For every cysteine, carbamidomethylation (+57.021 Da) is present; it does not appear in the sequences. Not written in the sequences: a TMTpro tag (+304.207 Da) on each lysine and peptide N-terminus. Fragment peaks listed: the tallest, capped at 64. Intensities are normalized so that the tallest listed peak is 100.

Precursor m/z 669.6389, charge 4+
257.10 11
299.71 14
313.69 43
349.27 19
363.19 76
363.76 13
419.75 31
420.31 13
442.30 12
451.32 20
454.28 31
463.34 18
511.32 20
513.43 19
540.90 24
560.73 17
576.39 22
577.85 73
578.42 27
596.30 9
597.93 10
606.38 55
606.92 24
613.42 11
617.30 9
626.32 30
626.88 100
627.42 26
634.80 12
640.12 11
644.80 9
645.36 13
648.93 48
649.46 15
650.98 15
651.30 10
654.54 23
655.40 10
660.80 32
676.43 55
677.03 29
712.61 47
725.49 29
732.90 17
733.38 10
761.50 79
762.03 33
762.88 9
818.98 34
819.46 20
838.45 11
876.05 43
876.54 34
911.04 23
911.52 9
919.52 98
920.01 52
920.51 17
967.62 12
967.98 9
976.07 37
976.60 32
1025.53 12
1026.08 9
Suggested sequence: HALVLSNDGLVTAASSDLKR (0.99)
Modified residues: only the fixed ones; Precursor error: +0.1 ppm; Intensity explained: 55%; Protein match: Roadblock/LAMTOR2 domain-containing protein (KY5_0534c, A0A291Q1T4); Residues: 23-42; Species: Streptomyces formicae; Precursor neutral mass: 2674.526 Da; Order taken from the database: A13-R20
Matched peaks: 576.39 = y8 2+, 626.88 = y9 2+, 676.43 = y10 2+, 732.90 = y11 2+, 761.50 = y12 2+, 818.98 = y13 2+, 876.05 = y14 2+, 919.52 = y15 2+, 976.07 = y16 2+, 651.30 = y16 3+, 1025.53 = y17 2+, 442.30 = b1, 513.43 = b2, 626.32 = b3, 313.69 = b3 2+, 725.49 = b4, 363.19 = b4 2+, 838.45 = b5, 419.75 = b5 2+, 463.34 = b6 2+, 577.85 = b8 2+, 606.38 = b9 2+, 712.61 = b11 2+

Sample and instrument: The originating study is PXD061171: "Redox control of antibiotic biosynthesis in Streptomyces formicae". The origin of the sample is Streptomyces formicae. Recorded for this sample: material: whole-cell biomass; medium: SFM agar; time: 5 days growth. Digested with trypsin. Spectra from Orbitrap Eclipse, fragmentation method CID. Fragment masses are of low resolution, good to about 0.5 m/z.